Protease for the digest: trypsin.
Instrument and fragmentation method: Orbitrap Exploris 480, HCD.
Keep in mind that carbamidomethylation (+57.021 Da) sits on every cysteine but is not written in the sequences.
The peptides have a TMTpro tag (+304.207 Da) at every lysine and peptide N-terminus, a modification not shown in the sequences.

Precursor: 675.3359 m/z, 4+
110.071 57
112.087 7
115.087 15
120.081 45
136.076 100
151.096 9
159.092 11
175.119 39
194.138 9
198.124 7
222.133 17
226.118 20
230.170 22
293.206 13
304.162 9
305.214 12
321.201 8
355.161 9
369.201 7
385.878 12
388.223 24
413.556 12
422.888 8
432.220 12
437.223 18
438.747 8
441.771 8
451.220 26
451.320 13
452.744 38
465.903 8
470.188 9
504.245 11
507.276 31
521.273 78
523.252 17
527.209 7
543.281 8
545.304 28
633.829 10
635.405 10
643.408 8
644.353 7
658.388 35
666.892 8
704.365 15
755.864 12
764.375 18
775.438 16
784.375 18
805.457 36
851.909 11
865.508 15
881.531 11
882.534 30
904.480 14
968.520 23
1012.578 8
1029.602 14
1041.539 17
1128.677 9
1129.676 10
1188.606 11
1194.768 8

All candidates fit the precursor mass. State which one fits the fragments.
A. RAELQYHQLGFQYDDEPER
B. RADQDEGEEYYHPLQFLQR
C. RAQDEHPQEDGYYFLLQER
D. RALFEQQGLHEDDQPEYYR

Answer: C

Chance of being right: 99%
Peaks accounted for:
110.071,immonium H
112.087,immonium R-17
120.081,immonium F
136.076,immonium Y
175.119,y1
198.124,int PQ-28
226.118,int PQ
304.162,y2
305.214,cleaved tag
355.161,int PQE
388.223,b4^2
422.888,b8^3
432.220,y3
452.744,b5^2
465.903,b9^3
470.188,int PQED
504.245,b10^3
521.273,b6^2
523.252,b11^3
527.209,int PQEDG
545.304,y4
633.829,b8^2
658.388,y5
755.864,b10^2
775.438,b4
784.375,b11^2
805.457,y6
904.480,b5
968.520,y7
1041.539,b6
1188.606,y9